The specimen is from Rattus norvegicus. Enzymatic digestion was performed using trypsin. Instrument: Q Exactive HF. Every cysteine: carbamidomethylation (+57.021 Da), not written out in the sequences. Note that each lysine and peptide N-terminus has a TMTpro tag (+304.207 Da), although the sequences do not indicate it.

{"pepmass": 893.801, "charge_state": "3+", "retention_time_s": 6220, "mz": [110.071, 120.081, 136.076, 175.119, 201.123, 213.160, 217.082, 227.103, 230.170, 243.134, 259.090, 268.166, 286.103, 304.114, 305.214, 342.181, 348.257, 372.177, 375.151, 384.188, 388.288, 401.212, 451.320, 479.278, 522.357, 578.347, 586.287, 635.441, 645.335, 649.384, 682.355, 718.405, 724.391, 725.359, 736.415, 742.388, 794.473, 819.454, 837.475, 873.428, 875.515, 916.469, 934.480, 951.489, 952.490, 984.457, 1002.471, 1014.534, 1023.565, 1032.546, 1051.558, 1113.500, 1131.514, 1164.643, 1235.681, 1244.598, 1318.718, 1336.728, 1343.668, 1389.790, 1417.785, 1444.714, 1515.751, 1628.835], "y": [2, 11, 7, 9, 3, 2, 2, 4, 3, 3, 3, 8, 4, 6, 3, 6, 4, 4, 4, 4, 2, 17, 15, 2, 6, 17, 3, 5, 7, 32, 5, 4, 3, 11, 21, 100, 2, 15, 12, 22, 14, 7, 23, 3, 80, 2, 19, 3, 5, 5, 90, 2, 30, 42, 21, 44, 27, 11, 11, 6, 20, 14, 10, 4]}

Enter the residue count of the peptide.
The peptide is 22 residues long.

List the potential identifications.
SSVASTDVLATVLEEMPPFPER
Posterior probability: 0.99

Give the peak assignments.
{"175.119": "y1", "401.212": "y3", "645.335": "y5", "742.388": "y6", "873.428": "y7", "1002.471": "y8", "1131.514": "y9", "1244.598": "y10", "1343.668": "y11", "1444.714": "y12", "1515.751": "y13", "1628.835": "y14", "479.278": "b2", "578.347": "b3", "649.384": "b4", "736.415": "b5", "952.490": "b7", "1051.558": "b8", "1164.643": "b9", "1235.681": "b10", "1336.728": "b11", "384.188": "y3-NH3", "725.359": "y6-NH3", "984.457": "y8-H2O", "1113.500": "y9-H2O", "718.405": "b5-H2O", "819.454": "b6-H2O", "934.480": "b7-H2O", "1318.718": "b11-H2O", "1417.785": "b12-H2O", "1023.565": "a8", "201.123": "internal-TV", "213.160": "internal-VL", "217.082": "internal-TD", "227.103": "internal-PE", "243.134": "internal-LE", "259.090": "internal-EE", "286.103": "internal-STD-H2O", "304.114": "internal-STD", "342.181": "internal-PPF", "372.177": "internal-LEE", "375.151": "internal-ASTD", "120.081": "immonium F", "305.214": "cleaved tag"}